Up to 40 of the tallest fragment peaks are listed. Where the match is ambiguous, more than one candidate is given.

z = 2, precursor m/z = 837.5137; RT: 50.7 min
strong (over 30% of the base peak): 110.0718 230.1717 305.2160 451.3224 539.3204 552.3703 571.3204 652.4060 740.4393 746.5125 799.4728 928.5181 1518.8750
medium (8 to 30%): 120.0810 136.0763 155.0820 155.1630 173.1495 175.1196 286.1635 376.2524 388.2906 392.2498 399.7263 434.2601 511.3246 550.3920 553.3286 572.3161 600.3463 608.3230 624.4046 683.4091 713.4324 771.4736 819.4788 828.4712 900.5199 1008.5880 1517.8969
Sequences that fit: {"[TMTpro]-SFLFEPVVK[TMTpro]": "99%"}
Elemental formula: C69[13C]14H130N12[15N]4O19
Calculated mass: 1673.0049 Da
Share of listed intensity explained: 45%
Backbone bonds with an ion: 7 of 8
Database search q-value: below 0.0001
Protein: Serine/threonine-protein phosphatase 4 regulatory subunit 3A (Ppp4r3a, Q6P2K6)
Position in protein: 564-572
Observed mass: 1673.013 Da
Residues the ladder does not order: P6-V7
Annotation:
451.3224  y1
550.3920  y2
746.5125  y4
392.2498  b1
539.3204  b2
652.4060  b3
799.4728  b4
928.5181  b5
511.3246  a2
624.4046  a3
771.4736  a4
900.5199  a5
120.0810  imm. F
305.2160  whole tag

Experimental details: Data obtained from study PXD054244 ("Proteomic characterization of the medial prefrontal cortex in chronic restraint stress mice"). Species sampled: Mus musculus. Sample details: material: medial prefrontal cortex. Digestion enzyme: trypsin. The mass spectrometer was Orbitrap Fusion Lumos.